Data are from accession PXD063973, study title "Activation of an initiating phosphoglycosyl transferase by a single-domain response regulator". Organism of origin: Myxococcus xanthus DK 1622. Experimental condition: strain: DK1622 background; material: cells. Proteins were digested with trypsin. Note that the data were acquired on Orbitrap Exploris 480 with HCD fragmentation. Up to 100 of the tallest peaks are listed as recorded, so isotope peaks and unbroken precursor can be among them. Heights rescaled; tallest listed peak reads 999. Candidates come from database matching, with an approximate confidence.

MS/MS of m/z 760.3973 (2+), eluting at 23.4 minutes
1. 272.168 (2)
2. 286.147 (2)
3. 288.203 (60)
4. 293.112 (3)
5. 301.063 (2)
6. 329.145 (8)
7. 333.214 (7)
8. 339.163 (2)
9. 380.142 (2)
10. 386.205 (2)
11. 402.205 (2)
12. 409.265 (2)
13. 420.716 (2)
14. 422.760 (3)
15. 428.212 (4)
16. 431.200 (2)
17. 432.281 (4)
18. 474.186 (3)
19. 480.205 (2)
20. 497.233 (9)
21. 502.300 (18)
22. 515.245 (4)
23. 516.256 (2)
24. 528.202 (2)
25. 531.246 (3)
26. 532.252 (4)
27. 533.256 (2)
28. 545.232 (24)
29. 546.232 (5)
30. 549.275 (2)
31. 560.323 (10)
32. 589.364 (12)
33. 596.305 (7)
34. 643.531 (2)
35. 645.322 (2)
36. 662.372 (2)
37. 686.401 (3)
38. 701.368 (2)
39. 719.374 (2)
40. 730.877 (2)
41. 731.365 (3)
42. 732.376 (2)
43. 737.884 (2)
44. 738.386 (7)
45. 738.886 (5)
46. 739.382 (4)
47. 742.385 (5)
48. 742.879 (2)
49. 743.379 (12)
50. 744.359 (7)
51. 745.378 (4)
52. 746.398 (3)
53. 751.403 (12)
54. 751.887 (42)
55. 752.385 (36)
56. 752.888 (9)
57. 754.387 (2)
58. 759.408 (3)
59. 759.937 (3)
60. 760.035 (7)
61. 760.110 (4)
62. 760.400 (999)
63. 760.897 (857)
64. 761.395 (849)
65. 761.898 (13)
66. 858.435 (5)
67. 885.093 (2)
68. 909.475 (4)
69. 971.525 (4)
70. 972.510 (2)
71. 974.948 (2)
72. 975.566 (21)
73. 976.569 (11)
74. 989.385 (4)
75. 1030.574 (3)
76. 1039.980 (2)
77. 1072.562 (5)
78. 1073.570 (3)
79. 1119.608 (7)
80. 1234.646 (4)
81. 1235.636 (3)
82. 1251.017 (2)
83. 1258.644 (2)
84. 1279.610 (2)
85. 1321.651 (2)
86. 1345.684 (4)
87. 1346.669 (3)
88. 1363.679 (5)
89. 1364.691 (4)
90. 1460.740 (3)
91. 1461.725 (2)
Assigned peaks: [(549.275, "y4"), (662.372, "y5"), (975.566, "y8"), (1234.646, "y11"), (1363.679, "y12"), (286.147, "b2"), (545.232, "b5"), (858.435, "b8"), (971.525, "b9"), (1072.562, "b10"), (1258.644, "b11"), (1345.684, "b12"), (431.200, "y3-17"), (532.252, "y4-17"), (1346.669, "y12-17"), (528.202, "b5-17"), (420.716, "b8-18(2+)"), (751.403, "parent-18(2+)"), (751.887, "parent-17(2+)"), (760.400, "parent(2+)"), (533.256, "y4-17 13C"), (546.232, "b5 13C"), (752.385, "parent-17(2+) 13C"), (752.888, "parent-17(2+) 13C2"), (760.897, "parent(2+) 13C"), (761.395, "parent(2+) 13C2"), (761.898, "parent(2+) 13C3"), (976.569, "y8 13C"), (1073.570, "b10 13C"), (1364.691, "y12 13C")]
Peptide: REGSDVTIITWSR
Reliability: high, 99%
Alternative assignments: none in contention
PTMs: none
Elemental formula: C65H106N20O22
Calculated mass: 1518.7791 Da
Matched intensity: 91%
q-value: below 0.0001
Protein match: Pyruvate dehydrogenase complex, E1 component, pyruvate dehydrogenase, beta subunit (pdhB, Q1D8Y7)
Order not shown by the fragments: G3-D5, V6-I8